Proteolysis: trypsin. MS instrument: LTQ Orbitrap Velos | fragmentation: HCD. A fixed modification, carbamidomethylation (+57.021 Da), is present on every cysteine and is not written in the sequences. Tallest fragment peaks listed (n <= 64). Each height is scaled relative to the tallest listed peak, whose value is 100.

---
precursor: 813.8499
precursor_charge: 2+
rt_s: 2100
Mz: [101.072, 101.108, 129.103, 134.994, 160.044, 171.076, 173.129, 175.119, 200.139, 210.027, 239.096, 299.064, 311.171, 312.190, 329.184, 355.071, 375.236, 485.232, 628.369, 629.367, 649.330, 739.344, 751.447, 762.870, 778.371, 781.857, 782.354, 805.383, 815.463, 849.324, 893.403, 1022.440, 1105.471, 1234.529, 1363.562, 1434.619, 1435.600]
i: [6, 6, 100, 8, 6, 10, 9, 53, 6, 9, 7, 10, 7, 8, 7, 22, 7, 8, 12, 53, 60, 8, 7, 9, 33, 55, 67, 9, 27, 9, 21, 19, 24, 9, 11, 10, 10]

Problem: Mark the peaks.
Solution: a1 at 101.108, y1 at 175.119, b2 at 200.139, b3-H2O at 311.171, b3 at 329.184, y5 at 649.330, y6 at 778.371, precursor-CH4SO 2+ at 781.857, precursor-CH4SO 2+ M+1 at 782.354, b7 at 849.324, y7 at 893.403, y8 at 1022.440, y10-CH4SO at 1234.529, y11-CH4SO at 1363.562

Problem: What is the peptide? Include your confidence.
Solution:
1. KAEEM(ox)EDEPFTER (prob. 0.99)

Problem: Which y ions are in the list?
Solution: y1, y5, y6, y7 and y8.

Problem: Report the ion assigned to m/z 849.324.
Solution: m/z 849.324 is b7: the first 7 residues (KAEEMED), charge 1+.

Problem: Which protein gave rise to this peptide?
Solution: Thyroid hormone receptor-associated protein 3 (Thrap3, Q569Z6), residues 481 to 493.

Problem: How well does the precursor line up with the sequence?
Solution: Theoretical m/z = 813.8512, thus error = -1.6 ppm.